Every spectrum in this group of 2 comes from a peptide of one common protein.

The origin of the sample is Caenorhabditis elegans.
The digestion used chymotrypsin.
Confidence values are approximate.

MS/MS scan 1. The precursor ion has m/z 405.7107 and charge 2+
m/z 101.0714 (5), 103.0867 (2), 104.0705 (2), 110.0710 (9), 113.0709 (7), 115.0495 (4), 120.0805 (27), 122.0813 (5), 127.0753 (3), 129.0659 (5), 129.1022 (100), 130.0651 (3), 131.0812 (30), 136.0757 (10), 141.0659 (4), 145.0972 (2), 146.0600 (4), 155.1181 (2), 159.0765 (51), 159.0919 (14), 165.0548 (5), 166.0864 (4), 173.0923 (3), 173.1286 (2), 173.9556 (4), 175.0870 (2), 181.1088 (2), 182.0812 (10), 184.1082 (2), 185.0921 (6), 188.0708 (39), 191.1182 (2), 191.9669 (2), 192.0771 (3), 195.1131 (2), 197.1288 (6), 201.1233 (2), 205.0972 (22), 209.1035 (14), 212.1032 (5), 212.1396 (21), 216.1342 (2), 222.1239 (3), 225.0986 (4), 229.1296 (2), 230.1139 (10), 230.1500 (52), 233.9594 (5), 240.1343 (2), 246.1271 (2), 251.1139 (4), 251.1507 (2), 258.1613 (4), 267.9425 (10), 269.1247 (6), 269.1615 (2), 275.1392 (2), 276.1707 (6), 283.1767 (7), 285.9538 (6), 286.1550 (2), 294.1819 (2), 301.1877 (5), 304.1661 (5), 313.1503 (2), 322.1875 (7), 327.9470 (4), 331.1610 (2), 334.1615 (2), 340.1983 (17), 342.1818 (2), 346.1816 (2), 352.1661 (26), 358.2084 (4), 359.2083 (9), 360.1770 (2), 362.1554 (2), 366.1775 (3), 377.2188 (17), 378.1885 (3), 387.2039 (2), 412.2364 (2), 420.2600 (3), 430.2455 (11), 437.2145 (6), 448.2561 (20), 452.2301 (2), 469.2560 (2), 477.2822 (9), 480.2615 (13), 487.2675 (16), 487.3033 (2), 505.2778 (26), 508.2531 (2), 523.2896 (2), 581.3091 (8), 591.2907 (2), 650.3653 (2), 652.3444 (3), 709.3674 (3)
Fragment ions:
205.0972	y1 +W
352.1661	y2 +F
480.2615	y3 +K
581.3091	y4 +T
652.3444	y5 +A
709.3674	y6 +G
159.0765	b2 +TG
230.1139	b3 +A
331.1610	b4 +T
346.1816	y6-H2O^2
141.0659	b2-H2O
212.1032	b3-H2O
313.1503	b4-H2O
131.0812	a2
283.1767	internal ATK-H2O
301.1877	internal ATK
358.2084	internal GATK
359.2083	internal TKF-H2O
377.2188	internal TKF
448.2561	internal ATKF
120.0805	imm F
159.0919	imm W
Call: TGATKFW
Est. probability: 99%

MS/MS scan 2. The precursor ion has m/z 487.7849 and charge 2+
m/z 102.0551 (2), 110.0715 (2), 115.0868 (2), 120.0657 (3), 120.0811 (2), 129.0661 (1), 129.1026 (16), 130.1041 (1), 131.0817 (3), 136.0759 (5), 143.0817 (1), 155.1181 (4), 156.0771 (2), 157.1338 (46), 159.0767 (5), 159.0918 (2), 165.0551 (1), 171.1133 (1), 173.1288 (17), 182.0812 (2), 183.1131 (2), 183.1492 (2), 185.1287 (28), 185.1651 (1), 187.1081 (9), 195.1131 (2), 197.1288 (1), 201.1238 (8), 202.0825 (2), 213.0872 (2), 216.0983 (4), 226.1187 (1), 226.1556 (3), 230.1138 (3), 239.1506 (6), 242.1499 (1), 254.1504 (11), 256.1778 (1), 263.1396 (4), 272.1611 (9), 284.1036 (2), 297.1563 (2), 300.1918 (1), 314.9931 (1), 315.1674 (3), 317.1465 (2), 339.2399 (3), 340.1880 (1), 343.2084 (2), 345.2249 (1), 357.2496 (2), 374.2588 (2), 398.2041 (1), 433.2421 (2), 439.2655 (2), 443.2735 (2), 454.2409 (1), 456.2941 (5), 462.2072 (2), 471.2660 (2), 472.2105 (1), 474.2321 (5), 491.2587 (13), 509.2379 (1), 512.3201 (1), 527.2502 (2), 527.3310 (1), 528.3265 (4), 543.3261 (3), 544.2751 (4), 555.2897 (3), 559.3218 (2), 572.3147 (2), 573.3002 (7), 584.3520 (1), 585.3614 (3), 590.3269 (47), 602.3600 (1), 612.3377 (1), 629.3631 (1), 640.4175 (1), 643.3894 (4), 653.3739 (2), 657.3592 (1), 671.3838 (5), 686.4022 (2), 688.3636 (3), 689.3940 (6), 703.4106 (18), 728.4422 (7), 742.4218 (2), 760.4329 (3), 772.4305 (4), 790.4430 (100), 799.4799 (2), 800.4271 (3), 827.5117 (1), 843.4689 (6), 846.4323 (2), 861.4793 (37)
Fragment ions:
120.0657	y1 +T
491.2587	y4 +RSQ
590.3269	y5 +V
703.4106	y6 +I
790.4430	y7 +S
861.4793	y8 +A
185.1287	b2 +LA
272.1611	b3 +S
640.4175	b6 +IVR
102.0551	y1-H2O
230.1138	y2-H2O
317.1465	y3-H2O
474.2321	y4-NH3
572.3147	y5-H2O
573.3002	y5-NH3
772.4305	y7-H2O
843.4689	y8-H2O
254.1504	b3-H2O
157.1338	a2
131.0817	internal AS-CO
159.0767	internal AS
173.1288	internal SI-CO
183.1131	internal SI-H2O
201.1238	internal SI
216.0983	internal SQ
256.1778	internal VR
300.1918	internal SIV
343.2084	internal VRS
456.2941	internal SIVR
471.2660	internal VRSQ
Call: LASIVRSQT
Est. probability: 99%

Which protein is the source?
C-type lectin domain-containing protein (clec-209, G5EBG4).

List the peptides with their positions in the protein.
LASIVRSQT (66-74), TGATKFW (74-80).

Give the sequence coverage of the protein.
The covered part amounts to 15 of 296 residues (5%).